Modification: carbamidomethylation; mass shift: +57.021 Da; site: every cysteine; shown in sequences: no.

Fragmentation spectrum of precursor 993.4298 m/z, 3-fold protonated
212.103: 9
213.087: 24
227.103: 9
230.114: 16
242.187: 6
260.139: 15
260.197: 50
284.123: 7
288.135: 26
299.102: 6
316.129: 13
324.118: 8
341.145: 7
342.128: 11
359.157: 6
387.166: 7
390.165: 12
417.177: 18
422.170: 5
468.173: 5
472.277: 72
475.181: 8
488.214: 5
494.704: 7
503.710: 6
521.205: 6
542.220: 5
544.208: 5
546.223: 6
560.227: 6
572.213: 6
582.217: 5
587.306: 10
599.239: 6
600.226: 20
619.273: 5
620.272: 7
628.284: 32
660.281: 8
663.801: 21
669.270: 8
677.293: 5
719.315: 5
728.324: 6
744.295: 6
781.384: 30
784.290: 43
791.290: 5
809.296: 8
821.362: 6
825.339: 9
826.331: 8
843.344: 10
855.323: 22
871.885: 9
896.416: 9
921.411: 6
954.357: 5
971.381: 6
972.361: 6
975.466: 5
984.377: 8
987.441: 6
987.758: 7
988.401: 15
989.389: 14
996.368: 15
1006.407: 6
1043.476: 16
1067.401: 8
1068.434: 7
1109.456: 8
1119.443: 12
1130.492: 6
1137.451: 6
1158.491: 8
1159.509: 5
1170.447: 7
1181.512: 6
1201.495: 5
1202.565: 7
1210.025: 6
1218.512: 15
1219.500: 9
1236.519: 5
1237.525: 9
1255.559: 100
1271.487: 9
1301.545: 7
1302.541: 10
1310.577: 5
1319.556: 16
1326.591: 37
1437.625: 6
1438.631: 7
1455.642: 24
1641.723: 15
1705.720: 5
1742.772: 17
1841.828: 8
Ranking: {"QTESNGPEYMVTWEAPDFDGHDPDLK": "secure, 99%"}
PTMs: none
Share of listed intensity explained: 79%
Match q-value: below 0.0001
From protein: Uncharacterized protein (NEMVEDRAFT_v1g236748, A7RYG0)
Position in protein: 583-608
Precursor neutral mass: 2977.268 Da
Ion assignments:
212.10  b2-H2O
213.09  b2-NH3
227.10  int(PE)
230.11  b2
242.19  y2-H2O
260.14  int(TW-CO)
260.20  y2
284.12  int(GPE)
288.14  int(TW)
316.13  int(WE)
341.15  b3-H2O
342.13  b3-NH3
359.16  b3
387.17  int(WEA)
390.17  int(PEY)
417.18  int(TWE)
472.28  y4
475.18  int(PDFD)
488.21  int(TWEA)
521.21  int(PEYM)
542.22  b5-H2O
560.23  b5
587.31  y5
599.24  b6-H2O
600.23  b6-NH3
619.27  y11-H2O^2
620.27  int(PEYMV)
628.28  y11^2
663.80  y12^2
719.32  y13-H2O^2
728.32  y13^2
781.38  y7
821.36  y14^2
825.34  b8-H2O
826.33  b8-NH3
843.34  b8
871.89  y15^2
896.42  y8
921.41  y16^2
987.44  parent-H2O^3
987.76  parent-NH3^3
988.40  b9-H2O
989.39  b9-NH3
1006.41  b9
1043.48  y9
1109.46  a10
1119.44  b10-H2O
1137.45  b10
1158.49  y10
1181.51  y20^2
1201.50  y21-NH3^2
1210.03  y21^2
1218.51  b11-H2O
1219.50  b11-NH3
1236.52  b11
1237.53  y11-H2O
1255.56  y11
1301.55  y23-H2O^2
1302.54  b23^2
1310.58  y23^2
1319.56  b12-H2O
1326.59  y12
1437.63  y13-H2O
1438.63  y13-NH3
1455.64  y13
1641.72  y14
1705.72  b15-H2O
1742.77  y15
1841.83  y16

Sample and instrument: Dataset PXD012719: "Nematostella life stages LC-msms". Organism: Nematostella vectensis. The peptides result from digestion with trypsin. Fragmentation was carried out by HCD, with Q Exactive as the instrument.